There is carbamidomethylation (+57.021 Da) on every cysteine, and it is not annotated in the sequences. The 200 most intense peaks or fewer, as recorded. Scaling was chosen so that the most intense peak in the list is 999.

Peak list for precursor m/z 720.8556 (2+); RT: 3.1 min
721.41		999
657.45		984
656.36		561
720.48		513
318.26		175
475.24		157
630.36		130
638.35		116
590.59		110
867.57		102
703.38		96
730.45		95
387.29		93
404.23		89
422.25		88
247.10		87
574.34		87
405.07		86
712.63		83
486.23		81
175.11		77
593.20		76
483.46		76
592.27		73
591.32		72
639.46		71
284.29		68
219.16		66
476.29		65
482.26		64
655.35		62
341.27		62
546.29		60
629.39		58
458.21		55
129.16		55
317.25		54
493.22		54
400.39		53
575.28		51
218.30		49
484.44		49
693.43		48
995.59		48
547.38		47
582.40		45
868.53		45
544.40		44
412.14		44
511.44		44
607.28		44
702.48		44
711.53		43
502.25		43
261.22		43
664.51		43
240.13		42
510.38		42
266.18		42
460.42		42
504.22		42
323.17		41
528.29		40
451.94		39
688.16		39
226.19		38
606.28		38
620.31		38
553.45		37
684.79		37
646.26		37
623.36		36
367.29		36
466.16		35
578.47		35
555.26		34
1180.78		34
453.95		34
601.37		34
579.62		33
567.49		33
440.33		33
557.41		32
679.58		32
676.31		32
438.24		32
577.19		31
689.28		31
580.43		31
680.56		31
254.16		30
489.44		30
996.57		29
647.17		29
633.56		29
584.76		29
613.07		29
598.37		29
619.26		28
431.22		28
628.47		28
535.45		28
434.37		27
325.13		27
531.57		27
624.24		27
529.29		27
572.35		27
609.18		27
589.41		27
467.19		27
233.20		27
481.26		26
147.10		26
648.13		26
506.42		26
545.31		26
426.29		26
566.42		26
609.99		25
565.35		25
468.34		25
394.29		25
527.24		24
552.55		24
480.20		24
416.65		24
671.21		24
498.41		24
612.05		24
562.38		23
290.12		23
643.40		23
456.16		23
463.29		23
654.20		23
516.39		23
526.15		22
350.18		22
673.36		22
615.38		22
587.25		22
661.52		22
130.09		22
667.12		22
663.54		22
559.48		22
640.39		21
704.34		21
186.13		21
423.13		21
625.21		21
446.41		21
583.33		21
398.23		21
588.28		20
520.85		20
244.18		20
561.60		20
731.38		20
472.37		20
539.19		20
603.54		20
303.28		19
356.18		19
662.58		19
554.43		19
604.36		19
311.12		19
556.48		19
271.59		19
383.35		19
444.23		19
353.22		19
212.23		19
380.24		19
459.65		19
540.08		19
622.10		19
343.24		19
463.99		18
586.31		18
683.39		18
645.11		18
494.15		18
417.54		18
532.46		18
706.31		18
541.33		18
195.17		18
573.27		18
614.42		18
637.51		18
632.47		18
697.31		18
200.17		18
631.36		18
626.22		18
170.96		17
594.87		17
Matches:
1) MEGQQHGEQLKR | 99%
PTMs: none
Chemical formula: C58H97N21O20S
Calculated monoisotopic mass: 1439.6939 Da
Backbone bonds with an ion: 7 of 11
Residues the ladder does not order: M1-E2, G7-E8, Q9-K11
Matched peaks:
ion	m/z
y5-NH3+	656.36
b3+	318.26
y7+	867.57
y6+	730.45
b5+	574.34
y1+	175.11
y8+	995.59
y7+ M+1	868.53
y4+	544.40
b2+	261.22
y10+	1180.78
y8+ M+1	996.57
a2+	233.20
y6+ M+1	731.38

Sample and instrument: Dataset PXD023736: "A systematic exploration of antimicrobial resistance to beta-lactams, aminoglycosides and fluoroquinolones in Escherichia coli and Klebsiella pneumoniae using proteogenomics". Sample source (organism): Escherichia coli. The sample: material: cell pellet; medium: Mueller-Hinton II broth; time: overnight culture. Digested with trypsin. For these measurements the instrument was Orbitrap Fusion Lumos and fragmentation was done by HCD. Fragment masses are of low resolution, good to about 0.5 m/z.